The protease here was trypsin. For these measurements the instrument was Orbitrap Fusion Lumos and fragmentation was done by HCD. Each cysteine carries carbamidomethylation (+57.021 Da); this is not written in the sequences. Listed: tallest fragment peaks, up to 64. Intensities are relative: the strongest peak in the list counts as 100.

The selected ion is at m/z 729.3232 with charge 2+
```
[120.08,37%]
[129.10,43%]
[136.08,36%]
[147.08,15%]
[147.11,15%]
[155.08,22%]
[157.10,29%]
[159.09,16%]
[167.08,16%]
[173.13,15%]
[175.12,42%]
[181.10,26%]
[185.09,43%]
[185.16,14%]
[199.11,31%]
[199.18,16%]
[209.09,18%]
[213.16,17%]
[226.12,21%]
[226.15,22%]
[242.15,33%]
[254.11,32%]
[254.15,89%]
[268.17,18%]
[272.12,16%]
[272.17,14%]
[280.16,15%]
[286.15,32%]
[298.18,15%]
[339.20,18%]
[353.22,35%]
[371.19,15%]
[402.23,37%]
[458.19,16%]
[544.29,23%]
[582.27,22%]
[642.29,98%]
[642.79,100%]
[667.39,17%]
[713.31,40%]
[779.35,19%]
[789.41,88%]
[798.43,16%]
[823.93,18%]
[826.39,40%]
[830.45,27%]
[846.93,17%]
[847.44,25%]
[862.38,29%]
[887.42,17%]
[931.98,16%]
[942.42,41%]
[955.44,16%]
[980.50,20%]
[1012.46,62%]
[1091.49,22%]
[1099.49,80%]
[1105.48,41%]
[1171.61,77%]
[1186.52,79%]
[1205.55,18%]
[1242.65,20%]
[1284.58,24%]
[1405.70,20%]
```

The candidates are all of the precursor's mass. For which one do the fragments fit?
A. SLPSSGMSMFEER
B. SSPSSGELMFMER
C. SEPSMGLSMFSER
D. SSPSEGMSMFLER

The answer is B. Number of matched b and y ions: 2 for A, 10 for B, 1 for C and 5 for D.

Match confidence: 99%
Fragment matches: 120.08: imm F, 147.08: a2, 175.12: y1, 254.11: b3-H2O, 272.12: b3, 458.19: PSSGE internal, 582.27: y4, 642.29: y11++, 642.79: y11++ iso1, 713.31: y5, 826.39: y6, 955.44: y7, 1012.46: y8, 1099.49: y9, 1186.52: y10